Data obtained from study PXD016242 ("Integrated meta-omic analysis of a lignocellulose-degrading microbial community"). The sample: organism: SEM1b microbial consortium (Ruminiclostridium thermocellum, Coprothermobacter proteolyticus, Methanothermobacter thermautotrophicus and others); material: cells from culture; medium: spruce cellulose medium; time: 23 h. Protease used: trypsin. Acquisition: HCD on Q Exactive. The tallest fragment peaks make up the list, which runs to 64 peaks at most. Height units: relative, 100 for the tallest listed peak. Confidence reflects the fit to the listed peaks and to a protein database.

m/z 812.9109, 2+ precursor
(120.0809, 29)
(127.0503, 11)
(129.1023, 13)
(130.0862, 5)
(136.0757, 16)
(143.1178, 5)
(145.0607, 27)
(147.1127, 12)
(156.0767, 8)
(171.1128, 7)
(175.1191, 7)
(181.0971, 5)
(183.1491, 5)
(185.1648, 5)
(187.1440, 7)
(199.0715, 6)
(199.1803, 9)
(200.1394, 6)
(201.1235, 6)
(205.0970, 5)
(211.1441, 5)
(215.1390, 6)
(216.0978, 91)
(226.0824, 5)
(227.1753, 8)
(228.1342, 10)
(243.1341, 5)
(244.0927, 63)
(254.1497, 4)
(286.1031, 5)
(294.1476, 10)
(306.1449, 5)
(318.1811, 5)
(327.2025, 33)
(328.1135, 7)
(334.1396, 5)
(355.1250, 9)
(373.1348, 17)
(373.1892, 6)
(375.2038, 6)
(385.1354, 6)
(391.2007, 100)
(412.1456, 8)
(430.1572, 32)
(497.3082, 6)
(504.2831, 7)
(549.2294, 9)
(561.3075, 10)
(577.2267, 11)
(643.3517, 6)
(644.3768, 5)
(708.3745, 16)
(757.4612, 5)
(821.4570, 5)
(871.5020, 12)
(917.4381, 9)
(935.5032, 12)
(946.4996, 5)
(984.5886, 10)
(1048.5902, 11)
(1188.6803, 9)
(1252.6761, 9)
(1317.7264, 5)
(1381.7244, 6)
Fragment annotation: immonium F at 120.0809, y1-H2O at 129.1023, y1-NH3 at 130.0862, internal GL-CO at 143.1178, a1 at 145.0607, y1 at 147.1127, internal GL at 171.1128, internal LP-CO at 183.1491, internal IN-CO at 200.1394, internal GF at 205.0970, internal LP at 211.1441, a2 at 216.0978, b2-H2O at 226.0824, internal IN at 228.1342, b2 at 244.0927, y2 at 294.1476, internal GFI at 318.1811, y3-CH4SO at 327.2025, internal EGF at 334.1396, b3-H2O at 355.1250, b3 at 373.1348, y3-H2O at 373.1892, internal FIN at 375.2038, y3 at 391.2007, b4-H2O at 412.1456, b4 at 430.1572, y5-CH4SO at 497.3082, y4 at 504.2831, a5 at 549.2294, y5 at 561.3075, b5 at 577.2267, y6-CH4SO at 644.3768, y6 at 708.3745, y7-CH4SO at 757.4612, y7 at 821.4570, y8-CH4SO at 871.5020, b8 at 917.4381, y8 at 935.5032, y9-CH4SO at 984.5886, y9 at 1048.5902, y11-CH4SO at 1188.6803, y11 at 1252.6761, y12-CH4SO at 1317.7264, y12 at 1381.7244
Possible sequences:
1. (cam)-DAEGFINLFGLPM(ox)K | 55%
2. D(cam)AEGFINLFGLPM(ox)K | 10%